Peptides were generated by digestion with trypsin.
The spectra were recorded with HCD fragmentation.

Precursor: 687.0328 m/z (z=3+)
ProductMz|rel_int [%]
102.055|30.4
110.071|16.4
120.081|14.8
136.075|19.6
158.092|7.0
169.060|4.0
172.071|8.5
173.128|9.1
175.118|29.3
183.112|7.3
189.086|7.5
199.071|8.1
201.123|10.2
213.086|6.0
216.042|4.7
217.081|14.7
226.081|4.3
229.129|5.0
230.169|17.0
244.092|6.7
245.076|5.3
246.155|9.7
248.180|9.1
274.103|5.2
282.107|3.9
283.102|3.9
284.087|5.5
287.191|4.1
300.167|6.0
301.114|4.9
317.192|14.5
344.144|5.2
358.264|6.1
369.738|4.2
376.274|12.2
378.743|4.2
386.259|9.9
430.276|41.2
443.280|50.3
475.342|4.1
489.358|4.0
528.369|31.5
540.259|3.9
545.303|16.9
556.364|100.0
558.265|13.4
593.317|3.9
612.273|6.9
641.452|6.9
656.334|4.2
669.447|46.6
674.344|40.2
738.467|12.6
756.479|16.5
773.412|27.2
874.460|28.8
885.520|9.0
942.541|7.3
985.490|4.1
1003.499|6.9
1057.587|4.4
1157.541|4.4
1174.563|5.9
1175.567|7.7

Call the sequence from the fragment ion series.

The precursor ion (m/z 687.0328, charge 3+) has a neutral mass of 2058.077 Da.

y ladder as read from the C-terminus, with water plus a proton (19.018) as the base:
y1 175.118: +156.100 = R
y2 246.155: +71.037 = A
y3 317.192: +71.037 = A
y4 430.276: +113.084 = L/I
y5 545.303: +115.027 = D
y6 674.344: +129.041 = E
y7 773.412: +99.068 = V
y8 874.460: +101.048 = T
y9 1003.499: +129.039 = E
y11 1174.563: +171.064 = a gap that may be G + N (this step gives no order)
Delta (MH+ - last y): 884.52 = residues not identified by this step

The b-ion series, read from the N-terminus, with a start of 1.007 (one proton):
b1 287.191: +286.184 = G with the terminal +229.16
b2 386.259: +99.068 = V
b3 443.280: +57.021 = G
b4 556.364: +113.084 = L/I
b5 669.447: +113.083 = L/I
b6 756.479: +87.032 = S
b7 885.520: +129.041 = E
b8 942.541: +57.021 = G

The complement of y 1003.499 lies 114.05 from b 942.541: N

With a calculated mass of 2058.080 Da, [TMT6plex]-GVGIISEGNETVEDIAAR is the matched peptide. Caveat: nothing in these steps tells L from I.

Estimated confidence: 0.99
Marked peaks: y1 (175.12); y2 (246.16); y3 (317.19); y4 (430.28); y5 (545.30); y6 (674.34); y7 (773.41); y8 (874.46); y9 (1003.50); y11 (1174.56); b1 (287.19); b2 (386.26); b3 (443.28); b4 (556.36); b5 (669.45); b6 (756.48); b7 (885.52); b8 (942.54); y1-NH3 (158.09); y2-NH3 (229.13); y3-NH3 (300.17); y6-H2O (656.33); y9-H2O (985.49); y11-NH3 (1157.54); b6-H2O (738.47); a2 (358.26); a4 (528.37); a5 (641.45); internal GN (172.07); internal IS-CO (173.13); internal IS-H2O (183.11); internal SE-CO (189.09); internal SE-H2O (199.07); internal IS (201.12); internal SE (217.08); internal NE-H2O (226.08); internal NE (244.09); internal ED (245.08); internal SEG (274.10); internal EGN-H2O (283.10); internal EGN (301.11); internal VED (344.14); immonium E (102.06); cleaved tag (230.17); y11 13C (1175.57)